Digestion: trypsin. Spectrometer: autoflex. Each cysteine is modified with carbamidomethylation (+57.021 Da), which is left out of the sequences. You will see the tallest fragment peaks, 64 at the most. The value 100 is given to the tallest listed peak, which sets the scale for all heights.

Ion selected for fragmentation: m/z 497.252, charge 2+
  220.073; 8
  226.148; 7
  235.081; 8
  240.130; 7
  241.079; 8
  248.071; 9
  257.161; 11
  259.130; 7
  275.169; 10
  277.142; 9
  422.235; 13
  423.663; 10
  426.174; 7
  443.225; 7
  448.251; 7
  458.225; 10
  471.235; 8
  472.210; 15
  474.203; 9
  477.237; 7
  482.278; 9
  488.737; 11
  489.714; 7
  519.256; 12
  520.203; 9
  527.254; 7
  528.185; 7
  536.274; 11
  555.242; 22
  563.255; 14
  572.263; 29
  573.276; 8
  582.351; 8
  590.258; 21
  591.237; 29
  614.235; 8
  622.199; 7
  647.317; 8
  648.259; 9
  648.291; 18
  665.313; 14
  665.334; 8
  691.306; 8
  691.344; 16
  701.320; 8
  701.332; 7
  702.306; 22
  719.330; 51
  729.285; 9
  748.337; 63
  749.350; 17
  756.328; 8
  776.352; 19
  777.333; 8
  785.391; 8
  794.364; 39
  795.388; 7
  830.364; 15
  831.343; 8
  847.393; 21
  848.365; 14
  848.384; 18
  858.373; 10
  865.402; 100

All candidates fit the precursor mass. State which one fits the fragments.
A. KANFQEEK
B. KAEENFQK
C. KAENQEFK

Option B: KAEENFQK. Matched fragment ions of the b and y series: 3 for A, 10 for B and 5 for C.

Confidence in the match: very high, 99%
Fragment matches:
- y2, 275.169
- y3, 422.235
- y4, 536.274
- y5, 665.334
- y6, 794.364
- y7, 865.402
- b4, 458.225
- b5, 572.263
- b6, 719.330
- b7, 847.393
- y2-H2O, 257.161
- y4-NH3, 519.256
- y5-H2O, 647.317
- y5-NH3, 648.291
- y6-H2O, 776.352
- y6-NH3, 777.333
- y7-NH3, 848.384
- b5-NH3, 555.242
- b6-H2O, 701.320
- b6-NH3, 702.306
- b7-NH3, 830.364
- precursor-NH3++, 488.737
- int EENF, 520.203